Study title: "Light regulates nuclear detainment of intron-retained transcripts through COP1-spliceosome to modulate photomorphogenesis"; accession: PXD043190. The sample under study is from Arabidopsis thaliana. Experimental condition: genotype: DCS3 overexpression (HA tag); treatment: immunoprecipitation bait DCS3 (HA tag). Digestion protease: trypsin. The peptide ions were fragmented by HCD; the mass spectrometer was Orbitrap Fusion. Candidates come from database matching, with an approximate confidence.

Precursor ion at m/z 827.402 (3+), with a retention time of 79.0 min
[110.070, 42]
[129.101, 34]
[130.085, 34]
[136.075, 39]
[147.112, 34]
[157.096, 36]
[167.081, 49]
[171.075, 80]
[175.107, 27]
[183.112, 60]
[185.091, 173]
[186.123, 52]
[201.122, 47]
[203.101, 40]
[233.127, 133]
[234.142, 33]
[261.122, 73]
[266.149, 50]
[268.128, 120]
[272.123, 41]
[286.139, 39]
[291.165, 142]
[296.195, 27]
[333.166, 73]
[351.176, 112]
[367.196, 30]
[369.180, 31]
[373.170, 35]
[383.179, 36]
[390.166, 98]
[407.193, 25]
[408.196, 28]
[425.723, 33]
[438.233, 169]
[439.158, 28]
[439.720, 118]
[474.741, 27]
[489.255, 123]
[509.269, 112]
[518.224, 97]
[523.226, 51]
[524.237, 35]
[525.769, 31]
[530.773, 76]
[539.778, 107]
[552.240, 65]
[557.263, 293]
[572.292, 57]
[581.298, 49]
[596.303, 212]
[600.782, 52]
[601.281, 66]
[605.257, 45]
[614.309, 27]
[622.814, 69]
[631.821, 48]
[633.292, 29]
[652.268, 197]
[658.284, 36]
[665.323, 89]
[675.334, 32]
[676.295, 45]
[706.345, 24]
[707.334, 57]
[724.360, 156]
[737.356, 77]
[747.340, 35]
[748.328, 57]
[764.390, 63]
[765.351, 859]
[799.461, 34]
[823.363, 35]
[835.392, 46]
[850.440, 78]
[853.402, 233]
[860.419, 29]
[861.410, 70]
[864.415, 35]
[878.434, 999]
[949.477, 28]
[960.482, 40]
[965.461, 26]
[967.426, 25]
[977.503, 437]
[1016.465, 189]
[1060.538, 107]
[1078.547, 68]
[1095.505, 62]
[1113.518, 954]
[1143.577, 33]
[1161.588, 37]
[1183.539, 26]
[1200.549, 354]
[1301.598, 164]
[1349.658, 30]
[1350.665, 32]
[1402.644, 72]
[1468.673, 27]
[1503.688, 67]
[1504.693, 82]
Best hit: NVHGDELIVTTTSPYEQSAFGSK (99%)
Bond coverage: 20 of 22
Observed mass: 2479.184 Da
Annotated peaks: immonium H = 110.070, y(1)-H2O = 129.101, y(1)-NH3 = 130.085, immonium Y = 136.075, y(1) = 147.112, SP-CO internal = 157.096, SP-H2O internal = 167.081, TT-CO internal = 175.107, VT-H2O internal = 183.112, SP internal = 185.091, a(2) = 186.123, VT internal = 201.122, TT internal = 203.101, PY-CO internal = 233.127, y(2) = 234.142, PY internal = 261.122, TSP-H2O internal = 268.128, TSP internal = 286.139, y(3) = 291.165, b(3)-H2O = 333.166, b(3) = 351.176, b(7)++ = 383.179, PYE internal = 390.166, b(4) = 408.196, y(4) = 438.233, HGDE internal = 439.158, b(8)++ = 439.720, b(9)++ = 489.255, y(5) = 509.269, PYEQ internal = 518.224, b(5) = 523.226, b(10)-H2O++ = 530.773, b(10)++ = 539.778, y(10)++ = 557.263, b(11)-H2O++ = 581.298, y(6) = 596.303, y(11)++ = 600.782, y(11)++ M+1 = 601.281, PYEQS internal = 605.257, b(12)-H2O++ = 631.821, b(6) = 652.268, b(13)-H2O++ = 675.334, PYEQSA internal = 676.295, y(7)-H2O = 706.345, y(7)-NH3 = 707.334, y(7) = 724.360, a(7) = 737.356, b(7)-H2O = 747.340, b(7)-NH3 = 748.328, b(7) = 765.351, y(8)-H2O = 835.392, a(8) = 850.440, y(8) = 853.402, b(8)-H2O = 860.419, b(8)-NH3 = 861.410, b(8) = 878.434, b(9)-NH3 = 960.482, b(9) = 977.503, y(9) = 1016.465, b(10)-H2O = 1060.538, b(10) = 1078.547, y(10) = 1113.518, b(11)-H2O = 1161.588, y(11) = 1200.549, y(12) = 1301.598, b(13)-H2O = 1349.658, b(13)-H2O M+1 = 1350.665, y(13) = 1402.644, y(14) = 1503.688, y(14) M+1 = 1504.693